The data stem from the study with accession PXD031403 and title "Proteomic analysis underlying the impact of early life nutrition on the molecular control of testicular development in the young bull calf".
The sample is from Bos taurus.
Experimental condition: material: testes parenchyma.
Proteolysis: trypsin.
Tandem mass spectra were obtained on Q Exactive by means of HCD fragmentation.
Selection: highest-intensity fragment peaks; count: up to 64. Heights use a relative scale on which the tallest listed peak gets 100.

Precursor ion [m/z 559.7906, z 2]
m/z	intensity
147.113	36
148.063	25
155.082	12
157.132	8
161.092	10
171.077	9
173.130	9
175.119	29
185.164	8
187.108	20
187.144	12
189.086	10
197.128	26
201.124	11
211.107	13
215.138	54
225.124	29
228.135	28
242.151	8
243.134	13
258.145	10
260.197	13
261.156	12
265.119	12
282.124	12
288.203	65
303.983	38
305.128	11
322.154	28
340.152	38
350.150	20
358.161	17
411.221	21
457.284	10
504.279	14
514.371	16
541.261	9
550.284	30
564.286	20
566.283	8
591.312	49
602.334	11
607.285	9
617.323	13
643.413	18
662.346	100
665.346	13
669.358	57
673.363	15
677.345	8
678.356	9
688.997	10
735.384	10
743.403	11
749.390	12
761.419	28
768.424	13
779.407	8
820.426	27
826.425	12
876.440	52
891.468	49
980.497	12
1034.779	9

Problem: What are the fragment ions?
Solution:
175.119	y1 +R
288.203	y2 +L
504.279	y4 +TD
591.312	y5 +S
662.346	y6 +A
761.419	y7 +V
876.440	y8 +D
243.134	b2 +EL
358.161	b3 +D
743.403	y7-H2O
225.124	b2-H2O
340.152	b3-H2O
215.138	a2
258.145	int(VAS)

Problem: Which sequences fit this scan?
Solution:
1. ELDVASTDLR (confidence 0.99)

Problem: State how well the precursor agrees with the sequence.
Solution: Error in ppm: +4.6 (calculated m/z 559.7880).

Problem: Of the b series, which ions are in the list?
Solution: b2 and b3.